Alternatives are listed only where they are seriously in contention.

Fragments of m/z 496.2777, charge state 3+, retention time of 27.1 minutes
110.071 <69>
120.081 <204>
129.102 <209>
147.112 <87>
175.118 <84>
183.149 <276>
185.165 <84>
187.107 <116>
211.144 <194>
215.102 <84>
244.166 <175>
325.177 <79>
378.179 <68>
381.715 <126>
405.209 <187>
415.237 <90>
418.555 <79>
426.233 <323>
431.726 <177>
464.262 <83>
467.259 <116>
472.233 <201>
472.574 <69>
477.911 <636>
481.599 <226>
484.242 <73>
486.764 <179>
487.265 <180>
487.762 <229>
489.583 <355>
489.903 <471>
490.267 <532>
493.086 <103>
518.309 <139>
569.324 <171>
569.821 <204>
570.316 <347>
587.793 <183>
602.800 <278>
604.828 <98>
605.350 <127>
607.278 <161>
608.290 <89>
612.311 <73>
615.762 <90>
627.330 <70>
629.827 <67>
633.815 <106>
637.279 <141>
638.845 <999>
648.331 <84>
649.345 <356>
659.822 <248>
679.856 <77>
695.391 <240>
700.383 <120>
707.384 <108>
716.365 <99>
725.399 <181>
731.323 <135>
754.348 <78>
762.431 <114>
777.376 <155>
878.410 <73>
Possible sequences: {"PLHYTIIMSRQK": "near certain"}
Mods: none
Monoisotopic mass: 1485.8126 Da
Precursor error: -0.9 ppm
Share of listed intensity explained: 38%
Neutral mass: 1485.811 Da
Marked peaks:
110.071  H immonium
129.102  y1-H2O
147.112  y1
183.149  a2
211.144  b2
325.177  y5 2+
381.715  y6 2+
426.233  y10 3+
490.267  parent-H2O 3+
518.309  y4
570.316  y9 2+
612.311  b5
638.845  y10 2+
649.345  y5
695.391  y11 2+
707.384  b6-H2O
725.399  b6
762.431  y6

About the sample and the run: Experimental condition: run type: standard. Which fragmentation method? HCD. The sample consists of synthetic peptides.